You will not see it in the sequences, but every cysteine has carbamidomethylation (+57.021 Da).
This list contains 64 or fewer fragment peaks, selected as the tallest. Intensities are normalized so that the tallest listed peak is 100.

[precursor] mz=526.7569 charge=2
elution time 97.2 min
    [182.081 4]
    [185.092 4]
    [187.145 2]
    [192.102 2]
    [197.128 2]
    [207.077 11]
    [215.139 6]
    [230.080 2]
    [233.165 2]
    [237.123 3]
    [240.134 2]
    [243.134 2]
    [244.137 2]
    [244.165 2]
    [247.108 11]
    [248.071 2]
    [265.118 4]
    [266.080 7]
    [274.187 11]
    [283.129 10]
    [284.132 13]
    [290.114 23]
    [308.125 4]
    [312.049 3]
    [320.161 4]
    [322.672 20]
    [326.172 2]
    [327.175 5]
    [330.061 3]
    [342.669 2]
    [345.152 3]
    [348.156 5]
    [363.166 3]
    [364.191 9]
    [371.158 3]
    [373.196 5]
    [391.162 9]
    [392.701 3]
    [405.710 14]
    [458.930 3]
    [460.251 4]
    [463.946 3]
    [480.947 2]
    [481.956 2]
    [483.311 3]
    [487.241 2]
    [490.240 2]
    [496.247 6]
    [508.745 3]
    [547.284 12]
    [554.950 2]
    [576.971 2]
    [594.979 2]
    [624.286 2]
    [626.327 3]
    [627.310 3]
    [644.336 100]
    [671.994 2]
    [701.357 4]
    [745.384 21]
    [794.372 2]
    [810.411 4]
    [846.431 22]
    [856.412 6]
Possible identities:
1) [Carbamyl]-YTTPSGEVR	99%
Modifications: carbamylation on the N-terminus | Chemical formula: C44H69N13O17 | Theoretical neutral mass: 1051.4934 Da | Precursor mass error: +5.5 ppm | Backbone bonds with an ion: 6 of 8 | Measured neutral mass: 1051.499 Da
Peak labels:
185.092 → PS internal
207.077 → b1
274.187 → y2
290.114 → b2-H2O
308.125 → b2
322.672 → y6++
364.191 → y7-H2O++
371.158 → PSGE internal
373.196 → y7++
391.162 → b3-H2O
460.251 → y4
547.284 → y5
626.327 → y6-H2O
627.310 → y6-NH3
644.336 → y6
745.384 → y7
846.431 → y8

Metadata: The sample was prepared from Homo sapiens. Experimental condition: run type: fraction series; material: cell lysate tryptic digest; method: 2D SCX-RP UHPLC-MS/MS, long gradients; fraction: SCX flow-through. Digestion of the proteins employed trypsin. Method used for fragmentation: HCD.